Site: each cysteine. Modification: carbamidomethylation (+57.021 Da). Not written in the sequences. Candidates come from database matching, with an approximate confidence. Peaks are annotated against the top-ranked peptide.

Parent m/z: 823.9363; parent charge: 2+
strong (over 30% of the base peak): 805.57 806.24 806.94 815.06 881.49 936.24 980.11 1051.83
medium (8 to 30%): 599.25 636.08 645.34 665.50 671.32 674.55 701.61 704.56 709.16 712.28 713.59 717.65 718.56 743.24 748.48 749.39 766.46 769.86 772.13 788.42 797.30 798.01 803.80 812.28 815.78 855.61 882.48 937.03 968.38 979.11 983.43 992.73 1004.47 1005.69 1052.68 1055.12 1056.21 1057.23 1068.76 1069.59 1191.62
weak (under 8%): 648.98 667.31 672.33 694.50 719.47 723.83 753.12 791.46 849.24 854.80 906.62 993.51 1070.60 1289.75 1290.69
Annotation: 671.32 = y7 | 881.49 = y9 | 665.50 = b6 | 766.46 = b7 | 748.48 = b7-H2O | 815.06 = prec-H2O++ | 672.33 = y7 13C | 882.48 = y9 13C
Match: LVYDSSTPLPALADGK
Probability: 0.90
Modified residues: none
Formula: C74H119N17O25
Calculated monoisotopic mass: 1645.8563 Da
Error: +1.1 ppm
Share of listed intensity explained: 16%
Backbone bonds with an ion: 3 of 15
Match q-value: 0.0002
Organism: Chlamydomonas reinhardtii
Observed mass: 1645.858 Da
Residues the ladder does not order: L1-S6, P8-L9, P10-K16

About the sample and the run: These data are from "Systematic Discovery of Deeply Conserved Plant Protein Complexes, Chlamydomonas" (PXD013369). Source species: Chlamydomonas reinhardtii. The sample: run type: fraction series; strain: UTEX 2337 (cell wall-less); material: whole cells; extract: nuclear extract (CelLytic PN kit); method: size exclusion fractionation (BioSep-SEC-s4000), Orbitrap Fusion; fraction: 14. The protein sample was treated with trypsin for digestion. MS2 resolution: low (0.5 m/z tolerance).